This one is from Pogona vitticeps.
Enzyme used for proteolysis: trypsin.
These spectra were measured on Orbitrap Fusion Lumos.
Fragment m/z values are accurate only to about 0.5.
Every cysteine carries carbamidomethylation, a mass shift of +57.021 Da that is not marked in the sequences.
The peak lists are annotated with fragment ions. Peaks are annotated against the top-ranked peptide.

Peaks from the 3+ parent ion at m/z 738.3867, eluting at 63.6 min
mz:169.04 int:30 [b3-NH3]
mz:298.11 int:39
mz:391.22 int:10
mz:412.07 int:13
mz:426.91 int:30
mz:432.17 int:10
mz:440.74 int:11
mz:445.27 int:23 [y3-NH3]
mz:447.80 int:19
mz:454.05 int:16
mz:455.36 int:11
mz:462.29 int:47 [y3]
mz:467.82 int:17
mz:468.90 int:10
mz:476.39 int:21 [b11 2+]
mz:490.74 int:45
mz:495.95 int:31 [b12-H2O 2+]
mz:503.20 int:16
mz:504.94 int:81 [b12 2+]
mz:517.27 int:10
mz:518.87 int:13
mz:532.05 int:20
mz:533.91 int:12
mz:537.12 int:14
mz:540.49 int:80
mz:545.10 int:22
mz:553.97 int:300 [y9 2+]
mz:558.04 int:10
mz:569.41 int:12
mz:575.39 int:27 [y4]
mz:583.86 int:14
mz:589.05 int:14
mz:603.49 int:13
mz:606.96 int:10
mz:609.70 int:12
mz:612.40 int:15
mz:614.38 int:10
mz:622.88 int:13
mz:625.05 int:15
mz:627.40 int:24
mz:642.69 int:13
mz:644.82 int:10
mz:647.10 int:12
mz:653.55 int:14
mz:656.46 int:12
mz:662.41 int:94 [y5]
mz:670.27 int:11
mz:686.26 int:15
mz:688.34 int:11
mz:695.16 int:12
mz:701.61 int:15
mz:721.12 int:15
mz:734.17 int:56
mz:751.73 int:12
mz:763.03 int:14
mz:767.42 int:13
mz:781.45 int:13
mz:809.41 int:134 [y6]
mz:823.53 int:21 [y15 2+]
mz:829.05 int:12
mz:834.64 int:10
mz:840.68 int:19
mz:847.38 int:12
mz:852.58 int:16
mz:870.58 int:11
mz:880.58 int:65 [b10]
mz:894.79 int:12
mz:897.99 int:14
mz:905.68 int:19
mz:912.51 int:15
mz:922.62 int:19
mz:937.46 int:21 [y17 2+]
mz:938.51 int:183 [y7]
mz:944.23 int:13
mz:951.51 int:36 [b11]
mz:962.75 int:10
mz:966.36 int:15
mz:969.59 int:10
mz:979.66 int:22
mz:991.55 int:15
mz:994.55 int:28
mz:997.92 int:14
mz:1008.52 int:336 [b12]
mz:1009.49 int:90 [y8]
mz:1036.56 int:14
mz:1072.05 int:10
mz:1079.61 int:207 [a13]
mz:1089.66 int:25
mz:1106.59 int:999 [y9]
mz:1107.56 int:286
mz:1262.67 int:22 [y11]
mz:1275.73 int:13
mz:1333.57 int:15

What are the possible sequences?
AGGPGLDRGVAGVPAEFSIWTR
Posterior probability: 99%
Could also be: none found

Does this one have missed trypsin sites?
Yes, 1: after R8.

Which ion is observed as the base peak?
At m/z 1106.59 the ion is y9, which denotes the last 9 residues (PAEFSIWTR), charge 1+.

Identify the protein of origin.
Filamin-C isoform X1 (FLNC, A0ABM5GLI9), residues 2323 to 2344.

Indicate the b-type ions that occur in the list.
b10, b11 and b12.